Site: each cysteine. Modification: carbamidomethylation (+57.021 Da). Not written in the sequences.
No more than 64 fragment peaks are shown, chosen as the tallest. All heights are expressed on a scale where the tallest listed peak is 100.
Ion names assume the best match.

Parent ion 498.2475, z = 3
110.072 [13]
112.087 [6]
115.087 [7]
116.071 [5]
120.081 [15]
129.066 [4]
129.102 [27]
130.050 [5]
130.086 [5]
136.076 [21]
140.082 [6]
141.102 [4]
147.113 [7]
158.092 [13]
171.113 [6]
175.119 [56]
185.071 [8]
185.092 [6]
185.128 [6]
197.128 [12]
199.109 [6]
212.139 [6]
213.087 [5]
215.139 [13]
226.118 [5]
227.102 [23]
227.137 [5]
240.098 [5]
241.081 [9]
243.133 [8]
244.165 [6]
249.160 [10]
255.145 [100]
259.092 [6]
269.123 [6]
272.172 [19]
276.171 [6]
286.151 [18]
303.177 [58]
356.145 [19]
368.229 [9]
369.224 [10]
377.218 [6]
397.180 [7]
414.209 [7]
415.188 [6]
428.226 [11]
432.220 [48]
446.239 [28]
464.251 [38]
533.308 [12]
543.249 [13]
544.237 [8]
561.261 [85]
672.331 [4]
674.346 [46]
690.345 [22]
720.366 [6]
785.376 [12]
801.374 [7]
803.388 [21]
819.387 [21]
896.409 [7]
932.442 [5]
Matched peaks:
m/z 175.119: y1
m/z 303.177: y2
m/z 432.220: y3
m/z 561.261: y4
m/z 674.346: y5
m/z 803.388: y6
m/z 276.171: b2
m/z 377.218: b3
m/z 464.251: b4
m/z 690.345: b6
m/z 819.387: b7
m/z 158.092: y1-NH3
m/z 286.151: y2-NH3
m/z 414.209: y3-H2O
m/z 543.249: y4-H2O
m/z 544.237: y4-NH3
m/z 785.376: y6-H2O
m/z 446.239: b4-H2O
m/z 672.331: b6-H2O
m/z 801.374: b7-H2O
m/z 185.092: internal SP
m/z 199.109: internal PE-CO
m/z 215.139: internal EL-CO
m/z 227.102: internal PE
m/z 241.081: internal EE-H2O
m/z 243.133: internal EL
m/z 259.092: internal EE
m/z 356.145: internal PEE
m/z 112.087: imm(R-NH3)
m/z 120.081: imm(F)
Peptide: KFTSPEELEEQR (99%)
Modified residues: none
Calculated monoisotopic mass: 1491.7205 Da
Matched intensity: 62%
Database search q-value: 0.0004
Order not fixed by the main ion series: K1-F2, P5-E6

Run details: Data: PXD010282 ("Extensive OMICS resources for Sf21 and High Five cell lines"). Organisms in this study: Spodoptera frugiperda and Trichoplusia ni. The sample: strain: Sf21; material: cells; extract: tryptic peptides, high pH reversed-phase prefractionated; method: MaxQuant Andromeda peak list, HCD FTMS. The proteins were cleaved with trypsin. Where isotope peaks gave a fragment's charge, it was converted to its singly charged m/z.